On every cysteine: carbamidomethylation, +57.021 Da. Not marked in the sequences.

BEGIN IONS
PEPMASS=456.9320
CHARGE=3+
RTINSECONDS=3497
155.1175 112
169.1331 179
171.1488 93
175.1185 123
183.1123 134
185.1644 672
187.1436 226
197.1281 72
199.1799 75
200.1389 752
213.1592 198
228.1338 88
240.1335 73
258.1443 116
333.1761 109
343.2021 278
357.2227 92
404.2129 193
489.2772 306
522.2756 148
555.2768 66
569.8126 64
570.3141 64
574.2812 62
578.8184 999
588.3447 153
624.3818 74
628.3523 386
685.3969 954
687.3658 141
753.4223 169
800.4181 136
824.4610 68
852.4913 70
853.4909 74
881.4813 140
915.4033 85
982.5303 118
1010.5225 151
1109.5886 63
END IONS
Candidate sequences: {"IVLSRPAVEAGEK": "99%"}
Modified residues: none | Bond coverage: 6 of 12 | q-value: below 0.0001 | Protein's organism: Ruegeria pomeroyi | Precursor neutral mass: 1367.774 Da
Assignments: 185.1644 a2 | 213.1592 b2 | 258.1443 y2-H2O | 333.1761 y3 | 357.2227 internal LSR | 404.2129 y4 | 522.2756 y10++ | 569.8126 y11-H2O++ | 570.3141 y11-H2O++ M+1 | 578.8184 y11++ | 628.3523 y12++ | 800.4181 y8

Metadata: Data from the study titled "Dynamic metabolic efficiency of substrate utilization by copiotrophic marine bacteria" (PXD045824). Species in the dataset: Alteromonas macleodii and Ruegeria pomeroyi DSS-3. The sample: strain: DSS-3; material: cells; medium: acetate. Protease: trypsin. The measurements were made on Orbitrap Fusion.